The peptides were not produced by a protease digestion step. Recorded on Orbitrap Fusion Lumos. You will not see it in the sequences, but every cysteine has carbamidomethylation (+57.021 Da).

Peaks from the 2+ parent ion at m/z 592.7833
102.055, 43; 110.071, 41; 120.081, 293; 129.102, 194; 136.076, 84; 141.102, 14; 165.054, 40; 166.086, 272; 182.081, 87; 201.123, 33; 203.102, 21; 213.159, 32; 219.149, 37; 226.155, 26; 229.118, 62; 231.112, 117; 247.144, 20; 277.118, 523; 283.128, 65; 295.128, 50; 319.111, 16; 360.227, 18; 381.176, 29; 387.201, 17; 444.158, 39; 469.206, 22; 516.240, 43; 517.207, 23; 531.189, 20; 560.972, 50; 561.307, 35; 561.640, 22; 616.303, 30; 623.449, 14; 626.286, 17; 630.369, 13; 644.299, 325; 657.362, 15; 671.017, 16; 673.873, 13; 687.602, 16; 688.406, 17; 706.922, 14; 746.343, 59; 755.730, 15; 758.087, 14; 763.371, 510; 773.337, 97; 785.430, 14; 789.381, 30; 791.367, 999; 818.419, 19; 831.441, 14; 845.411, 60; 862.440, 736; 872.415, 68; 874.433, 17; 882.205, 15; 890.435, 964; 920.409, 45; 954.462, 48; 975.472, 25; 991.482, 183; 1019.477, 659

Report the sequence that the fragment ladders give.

In neutral form, the 2+ precursor at m/z 592.7833 has a mass of 1183.552 Da.

Beginning at water plus a proton (19.018), read the y ions from the C-terminus:
y1 166.086: +147.068 = F
y2 295.128: +129.042 = E
y? 954.462: +659.334 = a gap of unknown composition
What is left from the last y ion to MH+: 230.10 = tentatively E + T, or M + V, order unknown

b ladder as read from the N-terminus, with a proton (1.007) as the base:
b? 387.201: +386.194 = a gap of unknown composition
b? 516.240: +129.039 = E
b? 644.299: +128.059 = Q
b? 791.367: +147.068 = F
b? 890.435: +99.068 = V
b? 1019.477: +129.042 = E
From the last b ion to the whole peptide (MH+ - H2O): 147.07 = F

From b 387.201, y 954.462 and the neutral mass: 156.10 = R

These steps get as far as [230.10 Da]REQFVEF, leaving the gaps open.

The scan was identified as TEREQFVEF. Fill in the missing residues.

- TE: calculated 230.090, observed 230.10
Calculated mass 1183.551 Da; observed 1183.552 Da.

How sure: 0.99
Annotation: 791.37 b6, 890.44 b7, 862.44 a7, 1019.48 b8, 277.12 y2-H2O, 763.37 a6, 644.30 b5, 120.08 imm. F, 166.09 y1, 991.48 a8, 229.12 int(VE), 295.13 y2, 954.46 y7, 102.06 imm. E, 516.24 b4, 219.15 int(FV-CO), 201.12 int(VE-CO), 616.30 a5, 203.10 a2, 247.14 int(FV), 626.29 b5-H2O, 387.20 b3